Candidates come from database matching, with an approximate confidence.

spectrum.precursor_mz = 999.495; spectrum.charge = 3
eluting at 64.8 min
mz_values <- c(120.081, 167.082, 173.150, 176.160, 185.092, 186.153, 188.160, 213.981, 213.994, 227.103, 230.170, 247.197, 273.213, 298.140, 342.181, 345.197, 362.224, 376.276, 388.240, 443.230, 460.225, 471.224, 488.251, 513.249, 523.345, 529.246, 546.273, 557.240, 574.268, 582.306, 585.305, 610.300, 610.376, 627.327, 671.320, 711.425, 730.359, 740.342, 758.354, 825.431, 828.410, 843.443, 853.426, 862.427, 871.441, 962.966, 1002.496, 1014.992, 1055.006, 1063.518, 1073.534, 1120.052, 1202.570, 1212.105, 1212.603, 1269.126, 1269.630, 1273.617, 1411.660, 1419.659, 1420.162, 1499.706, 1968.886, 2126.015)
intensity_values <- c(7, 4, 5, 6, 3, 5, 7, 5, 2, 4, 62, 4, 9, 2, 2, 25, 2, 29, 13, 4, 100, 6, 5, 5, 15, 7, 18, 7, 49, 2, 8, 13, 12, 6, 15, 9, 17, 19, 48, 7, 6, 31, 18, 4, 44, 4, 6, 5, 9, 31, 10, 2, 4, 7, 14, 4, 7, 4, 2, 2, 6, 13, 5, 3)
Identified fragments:
460.225  b2+
230.170  whole tag
574.268  b3+
758.354  b5+
871.441  b6+
1063.518  b17++
843.443  a6+
376.276  y1+
345.197  b1+
740.342  b5-H2O+
853.426  b6-H2O+
546.273  a3+
730.359  a5+
523.345  y2+
671.320  b4+
1212.603  b9+
1499.706  y11+
610.376  y3+
1073.534  y7+
711.425  y4+
1212.105  y19++
557.240  b3-NH3+
1269.630  y20++ iso1
120.081  Imm-F
471.224  int(PPFE)
627.327  int(PPFER)
1002.496  y6+
828.410  y12++
1014.992  y15++
1273.617  y9+
862.427  b13++
227.103  int(PE)
1202.570  y8+
1269.126  y20++
167.082  int(PS-H2O)
2126.015  b17+
185.092  int(PS)
342.181  int(PPF)
298.140  int(PEA)
1120.052  y17++
Putative peptide: [TMT6plex]-DDNPSLPPFERPEAEAMC[Carbamidomethyl]TSFK[TMT6plex] (99%)
Modifications: a TMT 6/10/11-plex tag on the N-terminus, carbamidomethylation on C18 and a TMT 6/10/11-plex tag on K22; Calculated mass: 2995.4461 Da; Bonds covered: 19 of 21; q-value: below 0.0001; From protein: Albumin (Alb, P07724); Taxon: Mus musculus; Measured neutral mass: 2995.463 Da; Order not fixed by the main ion series: P8-F9, P12-E13

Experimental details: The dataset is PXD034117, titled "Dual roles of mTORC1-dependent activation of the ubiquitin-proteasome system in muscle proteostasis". This one is from Mus musculus. Sample conditions: material: skeletal muscle. Protease for the digest: trypsin. The peptides were measured on Q Exactive HF.